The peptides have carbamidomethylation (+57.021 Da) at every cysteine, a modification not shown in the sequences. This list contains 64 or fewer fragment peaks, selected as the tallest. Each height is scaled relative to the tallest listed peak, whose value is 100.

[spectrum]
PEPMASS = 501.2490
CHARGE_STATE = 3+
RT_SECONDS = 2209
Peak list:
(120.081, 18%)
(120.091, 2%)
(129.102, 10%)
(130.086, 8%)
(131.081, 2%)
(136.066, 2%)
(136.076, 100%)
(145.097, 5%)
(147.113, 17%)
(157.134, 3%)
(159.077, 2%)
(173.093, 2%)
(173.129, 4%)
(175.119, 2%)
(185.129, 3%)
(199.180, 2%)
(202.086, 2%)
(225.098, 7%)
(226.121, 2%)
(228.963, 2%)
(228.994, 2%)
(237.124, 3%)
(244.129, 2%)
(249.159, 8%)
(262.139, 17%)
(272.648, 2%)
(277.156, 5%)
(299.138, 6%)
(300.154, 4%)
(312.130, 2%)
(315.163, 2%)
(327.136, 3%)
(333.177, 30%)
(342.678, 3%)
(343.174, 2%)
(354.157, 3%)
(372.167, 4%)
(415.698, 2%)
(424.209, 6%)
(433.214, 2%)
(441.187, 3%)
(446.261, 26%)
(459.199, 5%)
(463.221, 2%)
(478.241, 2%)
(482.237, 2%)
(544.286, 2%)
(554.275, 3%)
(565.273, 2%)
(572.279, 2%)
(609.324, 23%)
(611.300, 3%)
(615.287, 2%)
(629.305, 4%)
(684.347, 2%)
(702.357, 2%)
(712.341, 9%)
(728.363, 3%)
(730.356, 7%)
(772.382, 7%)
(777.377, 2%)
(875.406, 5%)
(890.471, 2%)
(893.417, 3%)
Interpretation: FSHSLGTYYLADK
Probability: 99%
Modified residues: none; Chemical formula: C70H100N16O21; Calculated mass: 1500.7249 Da; Error: +0.2 ppm; Share of listed intensity explained: 85%; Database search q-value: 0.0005; Measured neutral mass: 1500.725 Da; Order not fixed by the main ion series: F1-H3
Fragment matches: imm. F (120.08) | y_1-H2O (129.10) | y_1-NH3 (130.09) | internal GT-CO (131.08) | imm. Y (136.08) | y_1 (147.11) | internal LA-CO (157.13) | internal GT (159.08) | internal LA (185.13) | internal SH (225.10) | y_2-H2O (244.13) | internal YL-CO (249.16) | y_2 (262.14) | internal YL (277.16) | internal YY-CO (299.14) | internal LAD (300.15) | internal SHS (312.13) | y_3-H2O (315.16) | internal YY (327.14) | y_3 (333.18) | b_3-H2O (354.16) | b_3 (372.17) | b_4-H2O (441.19) | y_4 (446.26) | b_4 (459.20) | internal YLAD (463.22) | a_5 (544.29) | b_5-H2O (554.28) | b_5 (572.28) | y_5 (609.32) | b_6-H2O (611.30) | b_6 (629.31) | a_7 (702.36) | b_7-H2O (712.34) | b_7 (730.36) | y_6 (772.38) | b_8-H2O (875.41) | b_8 (893.42)

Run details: Conditions of this sample: organism: Metallosphaera javensis and Candidatus Micrarchaeota ARM-1; material: whole cells; treatment: co-culture with symbiont ARM-1. Digestion enzyme: trypsin. Fragmentation was carried out by HCD, with Orbitrap Exploris 480 as the instrument.